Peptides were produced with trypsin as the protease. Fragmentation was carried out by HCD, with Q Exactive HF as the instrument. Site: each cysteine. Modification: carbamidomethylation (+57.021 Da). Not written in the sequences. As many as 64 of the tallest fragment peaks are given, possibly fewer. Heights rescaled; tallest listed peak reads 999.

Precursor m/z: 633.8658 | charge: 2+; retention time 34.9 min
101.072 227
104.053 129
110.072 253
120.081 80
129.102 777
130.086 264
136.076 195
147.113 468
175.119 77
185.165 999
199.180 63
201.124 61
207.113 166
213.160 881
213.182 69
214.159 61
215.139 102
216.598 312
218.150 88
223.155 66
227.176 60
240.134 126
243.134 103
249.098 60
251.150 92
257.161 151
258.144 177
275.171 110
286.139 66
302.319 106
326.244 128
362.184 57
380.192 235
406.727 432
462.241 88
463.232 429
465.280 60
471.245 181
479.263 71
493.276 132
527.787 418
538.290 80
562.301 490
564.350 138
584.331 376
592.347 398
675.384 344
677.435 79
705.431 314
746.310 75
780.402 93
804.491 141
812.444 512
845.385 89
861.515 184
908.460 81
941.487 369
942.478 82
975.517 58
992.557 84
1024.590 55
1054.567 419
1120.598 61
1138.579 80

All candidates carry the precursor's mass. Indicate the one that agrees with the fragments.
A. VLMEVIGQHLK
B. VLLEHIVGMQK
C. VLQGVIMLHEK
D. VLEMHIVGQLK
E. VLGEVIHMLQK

Candidate B. How many b and y ions match? 6 for A, 19 for B, 6 for C, 6 for D and 8 for E.

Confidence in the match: high, 99%
Fragment ions: 147.113 is y1 +K; 275.171 is y2 +Q; 463.232 is y4 +GM; 562.301 is y5 +V; 675.384 is y6 +I; 812.444 is y7 +H; 406.727 is y7++; 941.487 is y8 +E; 471.245 is y8++; 1054.567 is y9 +L; 527.787 is y9++; 584.331 is y10++ +L; 213.160 is b2 +VL; 326.244 is b3 +L; 592.347 is b5 +EH; 705.431 is b6 +I; 804.491 is b7 +V; 861.515 is b8 +G; 992.557 is b9 +M; 129.102 is y1-H2O; 130.086 is y1-NH3; 257.161 is y2-H2O; 258.144 is y2-NH3; 462.241 is y8-H2O++; 185.165 is a2; 564.350 is a5; 677.435 is a6; 199.180 is int(LL-CO); 215.139 is int(LE-CO); 223.155 is int(HI-CO); 227.176 is int(LL); 243.134 is int(LE); 251.150 is int(HI); 362.184 is int(LEH-H2O); 380.192 is int(LEH); 479.263 is int(EHIV); 493.276 is int(LLEH); 101.072 is immonium Q; 104.053 is immonium M; 110.072 is immonium H